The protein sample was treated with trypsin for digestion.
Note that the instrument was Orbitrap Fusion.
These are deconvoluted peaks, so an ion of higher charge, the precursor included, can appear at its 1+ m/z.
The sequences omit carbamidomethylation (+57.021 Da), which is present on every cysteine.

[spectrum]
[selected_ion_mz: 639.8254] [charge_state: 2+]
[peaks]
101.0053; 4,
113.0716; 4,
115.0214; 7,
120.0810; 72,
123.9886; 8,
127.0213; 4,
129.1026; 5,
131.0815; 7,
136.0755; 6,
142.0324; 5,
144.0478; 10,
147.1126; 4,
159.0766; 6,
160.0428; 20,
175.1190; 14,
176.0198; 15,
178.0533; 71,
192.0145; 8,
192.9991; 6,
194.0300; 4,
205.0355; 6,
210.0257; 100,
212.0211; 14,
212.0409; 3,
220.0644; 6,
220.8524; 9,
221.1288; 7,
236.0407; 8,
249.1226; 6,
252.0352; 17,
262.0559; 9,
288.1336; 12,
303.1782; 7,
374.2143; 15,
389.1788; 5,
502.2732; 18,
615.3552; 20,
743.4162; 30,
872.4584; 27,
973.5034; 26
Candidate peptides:
1. GTFTEQLQAQR (99%)
Formula: C54H87N17O19
Theoretical neutral mass: 1277.6364 Da
Error: -0.1 ppm
Order not fixed by the main ion series: G1-T2
Labelled peaks: imm F (120.0810), y6 (743.4162), y7 (872.4584), y8 (973.5034), y5 (615.3552), y4 (502.2732), y3 (374.2143), y1 (175.1190), b3-H2O (288.1336), a2 (131.0815), int. TF-CO (221.1288), y2 (303.1782), int. TF (249.1226), b2 (159.0766), b4-H2O (389.1788)